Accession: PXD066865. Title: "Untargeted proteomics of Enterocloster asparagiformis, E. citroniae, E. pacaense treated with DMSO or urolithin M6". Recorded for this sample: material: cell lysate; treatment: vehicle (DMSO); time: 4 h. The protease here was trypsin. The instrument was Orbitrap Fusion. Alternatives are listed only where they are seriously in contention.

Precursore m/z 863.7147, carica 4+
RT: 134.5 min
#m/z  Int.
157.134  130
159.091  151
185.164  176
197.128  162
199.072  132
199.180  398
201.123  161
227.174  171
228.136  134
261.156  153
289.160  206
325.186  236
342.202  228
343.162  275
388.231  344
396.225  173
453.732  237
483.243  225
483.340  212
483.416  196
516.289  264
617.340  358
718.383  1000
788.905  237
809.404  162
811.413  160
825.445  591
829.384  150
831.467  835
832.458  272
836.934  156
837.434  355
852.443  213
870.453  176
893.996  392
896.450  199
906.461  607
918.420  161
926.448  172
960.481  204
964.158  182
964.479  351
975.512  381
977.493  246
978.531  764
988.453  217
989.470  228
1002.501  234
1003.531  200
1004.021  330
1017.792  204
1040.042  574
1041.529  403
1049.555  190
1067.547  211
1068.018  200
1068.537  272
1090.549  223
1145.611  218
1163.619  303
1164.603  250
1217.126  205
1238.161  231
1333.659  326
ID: VIKPYIGGGFGNKQDVLYEPLNAFLTTQVGGR - 90%
Modified residues: none | Matched intensity: 42% | Bonds covered: 12 of 31 | Precursor neutral mass: 3450.830 Da | Residues the ladder does not order: V1-L17, P20-L21, G30-R32
Peak assignments: y3 = 289.16, y4 = 388.23, y5 = 516.29, y6 = 617.34, y7 = 718.38, y8 = 831.47, y9 = 978.53, y10 = 1049.56, y11 = 1163.62, b17 2+ = 894.00, b18 2+ = 975.51, b19 2+ = 1040.04, b23 3+ = 825.45, y11-H2O = 1145.61, a2 = 185.16, int(IGG) = 228.14, int(PLN) = 325.19, int(QDV) = 343.16, int(PLNA) = 396.23